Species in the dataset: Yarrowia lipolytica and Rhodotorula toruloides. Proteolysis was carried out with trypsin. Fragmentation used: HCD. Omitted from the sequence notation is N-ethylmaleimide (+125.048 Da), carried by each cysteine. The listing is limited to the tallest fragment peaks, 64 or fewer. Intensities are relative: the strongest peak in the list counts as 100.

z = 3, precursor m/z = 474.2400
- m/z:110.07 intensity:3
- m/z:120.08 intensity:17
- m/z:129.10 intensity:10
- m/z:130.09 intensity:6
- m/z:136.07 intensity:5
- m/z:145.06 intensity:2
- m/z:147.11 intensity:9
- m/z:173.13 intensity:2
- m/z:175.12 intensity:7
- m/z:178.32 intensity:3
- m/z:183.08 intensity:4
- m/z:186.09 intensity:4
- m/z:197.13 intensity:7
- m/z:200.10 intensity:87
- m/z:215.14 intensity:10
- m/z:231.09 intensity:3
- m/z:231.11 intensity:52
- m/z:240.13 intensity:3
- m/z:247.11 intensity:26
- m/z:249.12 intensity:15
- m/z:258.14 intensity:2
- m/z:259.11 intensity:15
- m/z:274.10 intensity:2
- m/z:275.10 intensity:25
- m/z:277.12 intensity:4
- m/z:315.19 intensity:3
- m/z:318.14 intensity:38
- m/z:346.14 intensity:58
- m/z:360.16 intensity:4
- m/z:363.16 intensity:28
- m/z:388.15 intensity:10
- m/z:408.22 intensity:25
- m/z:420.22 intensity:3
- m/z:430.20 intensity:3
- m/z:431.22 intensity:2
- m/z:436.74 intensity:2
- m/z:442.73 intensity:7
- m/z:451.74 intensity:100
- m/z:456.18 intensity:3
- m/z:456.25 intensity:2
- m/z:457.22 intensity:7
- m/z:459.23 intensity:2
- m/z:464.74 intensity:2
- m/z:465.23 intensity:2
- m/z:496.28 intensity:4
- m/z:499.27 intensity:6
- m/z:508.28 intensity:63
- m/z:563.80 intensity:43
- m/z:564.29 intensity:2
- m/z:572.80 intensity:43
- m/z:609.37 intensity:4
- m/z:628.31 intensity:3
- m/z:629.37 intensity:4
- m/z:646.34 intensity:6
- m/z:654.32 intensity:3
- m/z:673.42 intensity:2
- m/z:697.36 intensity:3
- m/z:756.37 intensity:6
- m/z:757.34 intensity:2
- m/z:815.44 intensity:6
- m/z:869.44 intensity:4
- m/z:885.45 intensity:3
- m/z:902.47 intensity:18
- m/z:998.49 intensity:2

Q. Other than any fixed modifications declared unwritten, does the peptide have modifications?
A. No, none to report.

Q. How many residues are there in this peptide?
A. Residue count: 12.

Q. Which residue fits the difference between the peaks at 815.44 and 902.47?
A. They sit 87.03 apart, and that matches serine (S) (residue mass 87.03).

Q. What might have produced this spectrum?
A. EFELSGERPTQK
Chance of being right: 99%

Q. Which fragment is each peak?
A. 451.74 = y8++; 508.28 = y9++; 572.80 = y10++; 563.80 = y10-H2O++; 408.22 = y7++; 902.47 = y8+; 120.08 = imm(F); 249.12 = a2+; 259.11 = b2-H2O+; 388.15 = b3-H2O+; 129.10 = y1-H2O+; 147.11 = y1+; 442.73 = y8-H2O++; 815.44 = y7+; 646.34 = y11++; 130.09 = y1-NH3+; 499.27 = y9-H2O++; 277.12 = b2+; 629.37 = y5+; 315.19 = y5++; 430.20 = int(SGER); 885.45 = y8-NH3+; 145.06 = int(SG); 564.29 = y10-NH3++; 431.22 = y11+++; 258.14 = y2-NH3+; 456.25 = y4-NH3+; 274.10 = int(SGE)